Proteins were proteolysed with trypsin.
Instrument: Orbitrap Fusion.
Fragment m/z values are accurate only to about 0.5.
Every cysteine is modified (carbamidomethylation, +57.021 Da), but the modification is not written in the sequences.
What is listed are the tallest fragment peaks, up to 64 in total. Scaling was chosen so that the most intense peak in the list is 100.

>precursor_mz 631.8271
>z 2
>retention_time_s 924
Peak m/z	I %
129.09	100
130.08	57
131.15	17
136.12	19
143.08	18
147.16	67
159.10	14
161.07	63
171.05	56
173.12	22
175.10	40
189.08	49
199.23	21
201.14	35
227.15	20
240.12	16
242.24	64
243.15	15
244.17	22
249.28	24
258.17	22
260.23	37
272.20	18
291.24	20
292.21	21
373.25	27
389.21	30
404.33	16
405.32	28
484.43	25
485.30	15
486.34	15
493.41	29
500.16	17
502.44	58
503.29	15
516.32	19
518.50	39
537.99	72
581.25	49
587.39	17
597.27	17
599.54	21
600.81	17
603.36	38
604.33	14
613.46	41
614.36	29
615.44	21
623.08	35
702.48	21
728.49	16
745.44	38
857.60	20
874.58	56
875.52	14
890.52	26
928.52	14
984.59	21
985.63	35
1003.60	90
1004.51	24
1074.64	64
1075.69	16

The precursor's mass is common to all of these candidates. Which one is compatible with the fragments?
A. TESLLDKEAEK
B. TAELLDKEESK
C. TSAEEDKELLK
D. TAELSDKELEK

(C)
b and y ions with a match: 4 for A, 3 for B, 14 for C and 9 for D.

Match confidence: firm
Annotation: 129.09 [y1-18] | 147.16 [y1] | 161.07 [a2] | 171.05 [b2-18] | 189.08 [b2] | 242.24 [y2-18 or b3-18] | 260.23 [y2 or b3] | 373.25 [y3 or y6(2+)] | 389.21 [b4] | 484.43 [y4-18] | 502.44 [y4] | 503.29 [y4 isotope] | 537.99 [y9(2+)] | 581.25 [y10(2+)] | 623.08 [prec-18(2+)] | 728.49 [y6-17] | 745.44 [y6] | 874.58 [y7] | 875.52 [y7 isotope] | 890.52 [b8] | 1003.60 [y8] | 1004.51 [y8 isotope] | 1074.64 [y9] | 1075.69 [y9 isotope]